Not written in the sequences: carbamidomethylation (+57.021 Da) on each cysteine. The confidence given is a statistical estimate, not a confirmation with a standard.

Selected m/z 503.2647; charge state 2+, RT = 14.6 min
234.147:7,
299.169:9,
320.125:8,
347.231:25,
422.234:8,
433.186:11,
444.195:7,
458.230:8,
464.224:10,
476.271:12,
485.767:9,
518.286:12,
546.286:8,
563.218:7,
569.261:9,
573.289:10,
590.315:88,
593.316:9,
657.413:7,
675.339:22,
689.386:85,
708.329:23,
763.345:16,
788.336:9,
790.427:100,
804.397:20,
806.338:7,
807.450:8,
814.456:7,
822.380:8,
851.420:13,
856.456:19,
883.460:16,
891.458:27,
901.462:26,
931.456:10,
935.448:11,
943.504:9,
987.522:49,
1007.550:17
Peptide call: NTTVNELSK
Estimated probability: 99%
Lower-ranked matches: nothing close
Modified residues: none
Chemical formula: C41H72N12O17
Precursor mass error: +1.0 ppm
Share of listed intensity explained: 43%
Cleavages seen: 6 of 8
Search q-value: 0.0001
Source protein: Phosphoglycerol transferase MdoB (SAMN05444388_1256, A0A1M6Y1X4)
Measured neutral mass: 1004.515 Da
Ion assignments:
| m/z | ion |
|---|---|
| 234.147 | y2 |
| 347.231 | y3 |
| 476.271 | y4 |
| 573.289 | y5-NH3 |
| 590.315 | y5 |
| 689.386 | y6 |
| 790.427 | y7 |

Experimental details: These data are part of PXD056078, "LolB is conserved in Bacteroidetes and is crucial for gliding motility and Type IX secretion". Sample from Flavobacterium johnsoniae. Digest: trypsin. These spectra were measured on timsTOF Pro.